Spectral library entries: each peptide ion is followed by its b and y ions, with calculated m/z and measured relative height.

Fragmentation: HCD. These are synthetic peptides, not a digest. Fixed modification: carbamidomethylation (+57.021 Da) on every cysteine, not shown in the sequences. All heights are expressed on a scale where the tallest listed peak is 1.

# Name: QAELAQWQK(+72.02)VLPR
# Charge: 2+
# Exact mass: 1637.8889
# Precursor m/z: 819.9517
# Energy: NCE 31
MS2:
175.119,0.372 y1; 200.103,0.457 b2; 272.172,1.000 y2; 329.146,0.575 b3; 385.256,0.526 y3; 442.230,0.107 b4;
484.324,0.191 y4; 499.793,0.023 y7²⁺; 513.267,0.105 b5; 563.822,0.008 y8²⁺; 599.341,0.003 y9²⁺; 641.325,0.060 b6;
684.440,0.194 y5; 812.499,0.392 y6; 827.405,0.026 b7; 955.463,0.069 b8; 998.578,0.566 y7; 1126.637,0.542 y8;
1155.579,0.012 b9; 1197.674,0.473 y9; 1254.648,0.027 b10; 1310.758,0.153 y10; 1367.732,0.004 b11; 1439.801,0.202 y11

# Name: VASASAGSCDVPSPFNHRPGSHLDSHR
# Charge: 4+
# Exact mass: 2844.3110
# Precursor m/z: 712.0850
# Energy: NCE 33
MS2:
171.113,0.139 b2; 175.119,0.064 y1; 258.145,0.046 b3; 312.178,0.008 y2; 329.182,0.010 b4; 399.210,0.160 y3;
416.214,0.012 b5; 487.251,0.008 b6; 503.247,0.010 y9²⁺; 514.237,0.015 y4; 552.942,0.086 y14³⁺; 581.297,0.021 y10²⁺;
581.952,0.020 y15³⁺; 614.303,0.104 y16³⁺; 627.321,0.008 y5; 647.326,0.042 y17³⁺; 649.827,0.034 y11²⁺; 706.848,0.034 y12²⁺;
739.012,0.019 y19³⁺; 768.023,0.018 y20³⁺; 780.382,0.031 y13²⁺; 787.030,0.040 y21³⁺; 810.709,0.021 y22³⁺; 828.909,0.162 y14²⁺;
839.719,0.039 y23³⁺; 863.398,0.017 y24³⁺; 872.425,0.083 y15²⁺; 892.409,0.029 y25³⁺; 906.362,0.031 b10; 916.088,0.006 y26³⁺;
920.951,1.000 y16²⁺; 970.485,0.110 y17²⁺; 1005.486,0.043 y9; 1027.999,0.081 y18²⁺; 1108.014,0.048 y19²⁺; 1151.530,0.034 y20²⁺;
1180.041,0.078 y21²⁺; 1215.559,0.015 y22²⁺; 1259.075,0.017 y23²⁺

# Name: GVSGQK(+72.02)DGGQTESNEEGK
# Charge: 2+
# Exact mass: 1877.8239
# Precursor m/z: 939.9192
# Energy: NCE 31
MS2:
147.113,0.213 y1; 157.097,0.223 b2; 204.134,0.428 y2; 244.129,0.196 b3; 301.151,0.103 b4; 333.177,0.241 y3;
429.209,0.137 b5; 462.219,0.279 y4; 544.254,0.037 b11²⁺; 576.262,0.369 y5; 629.325,0.227 b6; 663.294,0.903 y6;
709.313,0.046 b14²⁺; 725.818,0.168 y13²⁺; 744.352,0.010 b7; 789.848,0.105 y14²⁺; 792.337,0.373 y7; 801.374,0.014 b8;
818.358,0.047 y15²⁺; 858.395,0.035 b9; 861.874,0.151 y16²⁺; 893.385,0.731 y8; 986.454,0.016 b10; 1021.443,0.192 y9;
1078.465,0.310 y10; 1135.486,0.672 y11; 1250.513,1.000 y12; 1450.629,0.312 y13

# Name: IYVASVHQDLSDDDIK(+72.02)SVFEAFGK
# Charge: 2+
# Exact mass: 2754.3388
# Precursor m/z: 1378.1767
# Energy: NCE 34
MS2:
147.113,0.401 y1; 204.134,0.907 y2; 277.155,0.911 b2; 351.203,0.925 y3; 376.223,0.484 b3; 422.240,1.000 y4;
551.282,0.348 y5; 698.351,0.917 y6; 770.420,0.444 b7; 884.451,0.402 y8; 898.478,0.268 b8; 1013.505,0.369 b9;
1084.567,0.271 y9; 1126.589,0.306 b10; 1197.651,0.290 y10; 1558.702,0.567 b14; 1671.786,0.247 b15

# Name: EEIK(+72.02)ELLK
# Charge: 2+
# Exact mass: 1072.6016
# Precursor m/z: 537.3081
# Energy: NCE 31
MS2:
147.113,1.000 y1; 259.092,0.356 b2; 260.197,0.524 y2; 351.171,0.017 b5²⁺; 351.723,0.135 y5²⁺; 373.281,0.334 y3;
408.265,0.328 y6²⁺; 464.255,0.022 b7²⁺; 502.324,0.808 y4; 572.293,0.024 b4; 702.440,0.961 y5; 814.419,0.008 b6;
815.524,0.688 y6; 944.566,0.052 y7

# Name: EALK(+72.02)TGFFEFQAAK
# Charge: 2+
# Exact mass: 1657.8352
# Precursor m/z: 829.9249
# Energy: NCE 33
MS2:
147.113,0.232 y1; 201.087,0.506 b2; 218.150,0.404 y2; 289.187,0.229 y3; 314.171,0.074 b3; 417.246,0.218 y4;
514.287,0.059 b4; 564.314,0.326 y5; 615.335,0.011 b5; 673.343,0.022 y11²⁺; 693.357,0.190 y6; 819.425,0.014 b7;
840.425,0.284 y7; 987.493,0.135 y8; 1044.515,0.697 y9; 1145.563,1.000 y10; 1345.679,0.292 y11; 1458.763,0.048 y12

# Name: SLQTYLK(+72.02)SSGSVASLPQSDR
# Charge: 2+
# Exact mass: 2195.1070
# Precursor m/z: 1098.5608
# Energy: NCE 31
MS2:
175.119,0.680 y1; 201.123,0.096 b2; 290.146,0.167 y2; 329.182,0.116 b3; 377.178,0.025 y3; 430.230,0.214 b4;
505.237,0.012 y4; 530.275,0.026 y10²⁺; 593.293,0.140 b5; 602.289,1.000 y5; 706.377,0.217 b6; 715.373,0.117 y6;
802.405,0.266 y7; 802.418,0.266 y15²⁺; 846.446,0.047 b16²⁺; 873.442,0.365 y8; 906.493,0.130 b7; 934.473,0.061 y17²⁺;
972.511,0.098 y9; 993.525,0.157 b8; 998.503,0.042 y18²⁺; 1059.543,0.056 y10; 1080.557,0.026 b9; 1116.564,0.182 y11;
1203.596,0.176 y12; 1224.611,0.012 b11; 1290.628,0.787 y13; 1394.716,0.010 b13; 1490.745,0.325 y14; 1603.829,0.318 y15;
1766.892,0.043 y16

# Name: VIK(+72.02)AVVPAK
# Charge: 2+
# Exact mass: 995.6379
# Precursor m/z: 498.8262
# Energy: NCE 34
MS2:
147.113,0.170 y1; 213.160,0.093 b2; 218.150,0.075 y2; 315.203,1.000 y3; 392.750,0.072 y7²⁺; 413.276,0.101 b3;
414.271,0.176 y4; 449.292,0.066 y8²⁺; 484.313,0.089 b4; 513.340,0.090 y5; 583.381,0.054 b5; 584.377,0.326 y6;
682.450,0.006 b6; 784.493,0.409 y7; 897.577,0.036 y8

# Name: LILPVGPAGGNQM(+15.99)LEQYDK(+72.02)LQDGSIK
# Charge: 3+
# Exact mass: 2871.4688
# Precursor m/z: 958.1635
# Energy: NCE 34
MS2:
147.113,0.241 y1; 227.175,1.000 b2; 260.197,0.089 y2; 340.259,0.178 b3; 347.229,0.076 y3; 404.250,0.447 y4;
437.312,0.060 b4; 519.277,0.349 y5; 536.381,0.038 b5; 593.402,0.062 b6; 647.336,0.363 y6; 760.420,0.384 y7;
761.492,0.037 b8; 875.535,0.036 b10; 960.536,0.303 y8; 989.578,0.034 b11; 1075.563,0.461 y9; 1117.636,0.057 b12;
1140.544,0.027 y20²⁺; 1235.120,0.053 b22²⁺; 1238.626,0.359 y10; 1264.672,0.059 b13; 1366.685,0.185 y11; 1495.728,0.159 y12;
1608.812,0.085 y13

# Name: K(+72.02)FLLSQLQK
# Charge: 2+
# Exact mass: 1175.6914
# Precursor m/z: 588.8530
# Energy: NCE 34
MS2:
147.113,0.144 y1; 275.171,0.179 y2; 348.192,0.528 b2; 388.255,0.163 y3; 461.276,0.549 b3; 516.314,0.090 y4;
574.360,0.045 b4; 603.346,0.519 y5; 716.430,0.547 y6; 829.514,1.000 y7; 976.583,0.399 y8